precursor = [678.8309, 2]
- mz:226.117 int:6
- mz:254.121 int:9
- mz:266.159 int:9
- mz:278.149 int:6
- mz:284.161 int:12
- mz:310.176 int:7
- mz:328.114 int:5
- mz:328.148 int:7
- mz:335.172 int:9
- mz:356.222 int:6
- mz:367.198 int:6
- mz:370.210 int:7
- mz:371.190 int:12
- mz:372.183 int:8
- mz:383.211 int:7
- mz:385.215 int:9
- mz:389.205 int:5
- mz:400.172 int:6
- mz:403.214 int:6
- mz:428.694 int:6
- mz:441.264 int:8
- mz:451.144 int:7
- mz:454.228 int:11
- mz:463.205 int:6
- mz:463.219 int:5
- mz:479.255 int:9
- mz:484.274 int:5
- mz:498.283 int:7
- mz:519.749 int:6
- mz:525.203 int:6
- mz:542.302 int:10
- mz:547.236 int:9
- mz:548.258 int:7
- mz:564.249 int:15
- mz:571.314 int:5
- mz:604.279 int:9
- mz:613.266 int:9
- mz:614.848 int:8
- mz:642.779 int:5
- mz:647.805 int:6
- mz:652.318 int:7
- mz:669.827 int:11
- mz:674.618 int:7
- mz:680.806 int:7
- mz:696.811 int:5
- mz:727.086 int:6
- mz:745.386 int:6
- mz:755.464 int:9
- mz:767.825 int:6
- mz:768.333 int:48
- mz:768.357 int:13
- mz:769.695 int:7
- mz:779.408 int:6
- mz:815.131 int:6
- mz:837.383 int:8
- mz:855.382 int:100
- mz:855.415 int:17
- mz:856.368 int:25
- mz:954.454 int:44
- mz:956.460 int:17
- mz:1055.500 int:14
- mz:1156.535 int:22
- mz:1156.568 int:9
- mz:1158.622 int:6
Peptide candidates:
1. ISTTVSGFTC(cam)QR [high]
Formula: C56H93N17O20S; Monoisotopic mass: 1355.6503 Da; Precursor neutral mass: 1355.647 Da; Residues whose order the peaks leave open: I1-S2, G7-F8, C10-R12
Peak assignments:
- mz:226.117 int:6 ?
- mz:254.121 int:9 ?
- mz:266.159 int:9 ?
- mz:278.149 int:6 ?
- mz:284.161 int:12 b3-H2O
- mz:310.176 int:7 ?
- mz:328.114 int:5 ?
- mz:328.148 int:7 ?
- mz:335.172 int:9 ?
- mz:356.222 int:6 ?
- mz:367.198 int:6 ?
- mz:370.210 int:7 ?
- mz:371.190 int:12 ?
- mz:372.183 int:8 ?
- mz:383.211 int:7 ?
- mz:385.215 int:9 b4-H2O
- mz:389.205 int:5 internal STTV
- mz:400.172 int:6 ?
- mz:403.214 int:6 b4
- mz:428.694 int:6 ?
- mz:441.264 int:8 ?
- mz:451.144 int:7 ?
- mz:454.228 int:11 ?
- mz:463.205 int:6 y3
- mz:463.219 int:5 ?
- mz:479.255 int:9 ?
- mz:484.274 int:5 b5-H2O
- mz:498.283 int:7 ?
- mz:519.749 int:6 ?
- mz:525.203 int:6 ?
- mz:542.302 int:10 ?
- mz:547.236 int:9 y4-NH3
- mz:548.258 int:7 ?
- mz:564.249 int:15 y4
- mz:571.314 int:5 b6-H2O
- mz:604.279 int:9 ?
- mz:613.266 int:9 ?
- mz:614.848 int:8 ?
- mz:642.779 int:5 ?
- mz:647.805 int:6 ?
- mz:652.318 int:7 ?
- mz:669.827 int:11 prec-H2O++
- mz:674.618 int:7 ?
- mz:680.806 int:7 ?
- mz:696.811 int:5 ?
- mz:727.086 int:6 ?
- mz:745.386 int:6 ?
- mz:755.464 int:9 ?
- mz:767.825 int:6 ?
- mz:768.333 int:48 ?
- mz:768.357 int:13 y6
- mz:769.695 int:7 ?
- mz:779.408 int:6 ?
- mz:815.131 int:6 ?
- mz:837.383 int:8 y7-H2O
- mz:855.382 int:100 y7
- mz:855.415 int:17 ?
- mz:856.368 int:25 ?
- mz:954.454 int:44 y8
- mz:956.460 int:17 ?
- mz:1055.500 int:14 y9
- mz:1156.535 int:22 y10
- mz:1156.568 int:9 ?
- mz:1158.622 int:6 ?

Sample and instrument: Sample conditions: extract: PBS wash with protease inhibitors. Proteins were digested with trypsin. Measurements were performed with timsTOF Pro as the instrument.